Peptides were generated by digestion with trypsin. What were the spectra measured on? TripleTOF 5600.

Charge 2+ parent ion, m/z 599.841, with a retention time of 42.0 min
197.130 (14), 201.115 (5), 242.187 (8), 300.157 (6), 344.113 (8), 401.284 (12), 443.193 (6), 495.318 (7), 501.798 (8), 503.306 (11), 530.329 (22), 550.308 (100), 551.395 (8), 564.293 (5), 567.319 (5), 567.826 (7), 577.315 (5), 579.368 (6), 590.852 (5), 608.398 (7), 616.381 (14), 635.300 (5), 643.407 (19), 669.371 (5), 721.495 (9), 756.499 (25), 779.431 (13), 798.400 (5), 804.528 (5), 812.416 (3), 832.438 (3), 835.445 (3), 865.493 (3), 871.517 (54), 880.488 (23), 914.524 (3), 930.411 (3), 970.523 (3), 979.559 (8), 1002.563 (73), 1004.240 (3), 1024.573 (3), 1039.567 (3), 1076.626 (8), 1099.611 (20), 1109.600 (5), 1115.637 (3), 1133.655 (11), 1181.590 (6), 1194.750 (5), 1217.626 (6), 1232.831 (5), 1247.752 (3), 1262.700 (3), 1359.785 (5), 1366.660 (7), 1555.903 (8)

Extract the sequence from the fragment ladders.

The 2+ precursor at m/z 599.841 corresponds to a neutral mass of 1197.667 Da.

Series: y; read from: C-terminus; start: water plus a proton (19.018):
y 401.284: +382.266 = a gap (residues unknown)
y 530.329: +129.045 = E
y 643.407: +113.078 = L/I
y 756.499: +113.092 = L/I
y 871.517: +115.018 = D
y 1002.563: +131.046 = M
y 1099.611: +97.048 = P
The last y ion falls 99.06 short of MH+, which corresponds to V

b series from the N-terminal end, starting value H+ (1.007):
b2 197.130: +196.123 = a mass that would fit P + V
b4 443.193: +246.063 = a mass that would fit D + M
b6 669.371: +226.178 = perhaps L/I + L/I
b7 798.400: +129.029 = E
b9 1024.573: +226.173 = perhaps L/I + L/I
MH+ minus water minus the last b ion: 156.09 = R

Partial sequence: VPMDLLE{226.173}R. Read L as L or I.

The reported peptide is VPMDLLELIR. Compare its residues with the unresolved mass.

226.173 Da is LI, whose residues add up to 226.168.
Its calculated mass is 1197.679 Da, and the precursor gives 1197.667.

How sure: 99%
Labelled peaks: 401.284 -> y(3); 530.329 -> y(4); 643.407 -> y(5); 756.499 -> y(6); 871.517 -> y(7); 1002.563 -> y(8); 1099.611 -> y(9); 550.308 -> y(9)^2+; 197.130 -> b(2); 443.193 -> b(4); 669.371 -> b(6); 798.400 -> b(7); 1024.573 -> b(9); 590.852 -> parent-H2O^2+